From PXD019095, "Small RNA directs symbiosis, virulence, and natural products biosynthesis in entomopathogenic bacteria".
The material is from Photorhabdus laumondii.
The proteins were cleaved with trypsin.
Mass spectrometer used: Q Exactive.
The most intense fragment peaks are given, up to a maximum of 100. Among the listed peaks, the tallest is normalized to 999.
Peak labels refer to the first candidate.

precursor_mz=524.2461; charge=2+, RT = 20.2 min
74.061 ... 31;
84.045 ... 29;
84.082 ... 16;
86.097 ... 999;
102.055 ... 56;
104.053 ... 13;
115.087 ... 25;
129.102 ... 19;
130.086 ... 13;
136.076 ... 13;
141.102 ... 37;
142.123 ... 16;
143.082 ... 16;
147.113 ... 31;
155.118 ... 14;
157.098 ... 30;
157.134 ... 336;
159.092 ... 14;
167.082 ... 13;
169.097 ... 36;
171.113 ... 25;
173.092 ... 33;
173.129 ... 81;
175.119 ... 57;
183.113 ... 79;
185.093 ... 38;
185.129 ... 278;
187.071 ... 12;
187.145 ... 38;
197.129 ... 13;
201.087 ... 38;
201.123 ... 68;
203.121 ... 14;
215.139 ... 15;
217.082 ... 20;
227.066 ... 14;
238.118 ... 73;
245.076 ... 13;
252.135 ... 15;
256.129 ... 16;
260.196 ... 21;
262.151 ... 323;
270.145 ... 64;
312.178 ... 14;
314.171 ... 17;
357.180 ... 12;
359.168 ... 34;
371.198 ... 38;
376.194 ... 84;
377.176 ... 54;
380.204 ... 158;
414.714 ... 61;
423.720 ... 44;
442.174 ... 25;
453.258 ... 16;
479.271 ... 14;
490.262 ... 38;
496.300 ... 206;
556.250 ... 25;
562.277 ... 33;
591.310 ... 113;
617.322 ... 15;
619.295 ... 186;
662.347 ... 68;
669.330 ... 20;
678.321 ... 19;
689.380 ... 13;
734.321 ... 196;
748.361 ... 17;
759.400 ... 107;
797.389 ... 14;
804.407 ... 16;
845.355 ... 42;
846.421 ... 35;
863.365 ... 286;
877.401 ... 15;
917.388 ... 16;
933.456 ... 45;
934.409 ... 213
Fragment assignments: 175.119 is y1 +R; 262.151 is y2 +S; 376.194 is y3 +N; 562.277 is y4 +W; 619.295 is y5 +G; 734.321 is y6 +D; 863.365 is y7 +E; 934.409 is y8 +A; 185.129 is b2 +LA; 314.171 is b3 +E; 359.168 is y3-NH3; 845.355 is y7-H2O; 157.134 is a2; 173.092 is int AE-CO; 201.087 is int AE; 217.082 is int ED-CO; 227.066 is int ED-H2O; 245.076 is int ED; 84.045 is immonium E-H2O; 86.097 is immonium L/I; 102.055 is immonium E; 159.092 is immonium W
Proposed sequence: LAEDGWNSR
Assignment confidence: near certain, 99%
Calculated mass: 1046.4781 Da; Mass error: -0.5 ppm; Share of listed intensity explained: 61%; Bond coverage: 8 of 8; Source protein: DUF1348 family protein (GPY51_18800, A0A6L9JN75); Location: 25-33